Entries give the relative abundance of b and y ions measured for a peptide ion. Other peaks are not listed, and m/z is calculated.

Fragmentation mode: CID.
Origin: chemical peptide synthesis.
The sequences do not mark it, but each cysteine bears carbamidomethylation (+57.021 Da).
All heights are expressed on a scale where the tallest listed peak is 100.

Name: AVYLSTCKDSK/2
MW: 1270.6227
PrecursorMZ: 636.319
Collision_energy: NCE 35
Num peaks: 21
234.145 37 y2+
334.176 36 b3+
349.172 9 y3+
413.192 5 y7++
447.260 9 b4+
462.236 6 b8++
469.734 7 y8++
477.267 6 y4+
519.750 2 b9++
534.292 6 b5+
551.266 100 y9++
563.266 4 b10++
600.800 16 y10++
738.345 33 y6+
795.371 2 b7+
825.377 83 y7+
923.466 2 b8+
938.461 37 y8+
1038.492 69 b9+
1101.525 23 y9+
1125.525 14 b10+

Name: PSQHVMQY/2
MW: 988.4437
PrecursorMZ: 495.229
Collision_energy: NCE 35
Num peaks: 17
182.081 10 y1+
185.092 1 b2+
275.143 4 b5++
310.140 15 y2+
313.151 3 b3+
339.157 3 y5++
340.663 7 b6++
404.692 100 b7++
441.180 30 y3+
450.210 19 b4+
540.249 6 y4+
549.278 54 b5+
677.308 5 y5+
680.318 47 b6+
805.366 2 y6+
808.377 23 b7+
892.398 3 y7+

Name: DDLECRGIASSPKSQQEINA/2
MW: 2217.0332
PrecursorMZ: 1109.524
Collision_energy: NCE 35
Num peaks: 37
344.145 2 b3+
473.188 5 b4+
551.280 2 y10++
559.251 1 b10++
574.283 3 y5+
686.857 2 y13++
702.342 2 y6+
715.341 3 b13++
758.857 3 b14++
789.320 15 b6+
793.418 5 y15++
822.886 5 b15++
846.341 9 b7+
873.434 25 y16++
886.915 4 b16++
917.469 7 y8+
937.955 7 y17++
951.437 12 b17++
959.425 54 b8+
994.497 100 y18++
1007.979 15 b18++
1014.521 50 y9+
1030.462 57 b9+
1052.010 53 y19++
1065.000 59 b19++
1101.553 7 y10+
1117.494 20 b10+
1188.585 20 y11+
1204.526 73 b11+
1259.623 23 y12+
1301.579 5 b12+
1372.707 3 y13+
1429.728 50 y14+
1516.706 5 b14+
1644.765 10 b15+
1745.860 2 y16+
1772.823 2 b16+

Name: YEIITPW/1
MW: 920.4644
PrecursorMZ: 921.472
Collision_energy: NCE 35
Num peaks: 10
293.113 4 b2+
302.150 24 y2+
403.198 16 y3+
406.197 8 b3+
516.282 5 y4+
519.281 4 b4+
620.329 100 b5+
629.366 5 y5+
717.382 4 b6+
758.408 6 y6+

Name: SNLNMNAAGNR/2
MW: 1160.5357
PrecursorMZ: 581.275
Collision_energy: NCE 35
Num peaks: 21
175.119 4 y1+
202.082 29 b2+
289.162 6 y2+
315.166 23 b3+
346.183 56 y3+
417.220 69 y4+
424.196 2 y8++
429.209 19 b4+
480.738 73 y9++
488.258 42 y5+
537.759 8 y10++
560.250 33 b5+
602.300 69 y6+
674.293 10 b6+
733.341 52 y7+
745.330 19 b7+
816.367 15 b8+
847.384 100 y8+
873.388 4 b9+
960.468 33 y9+
987.431 6 b10+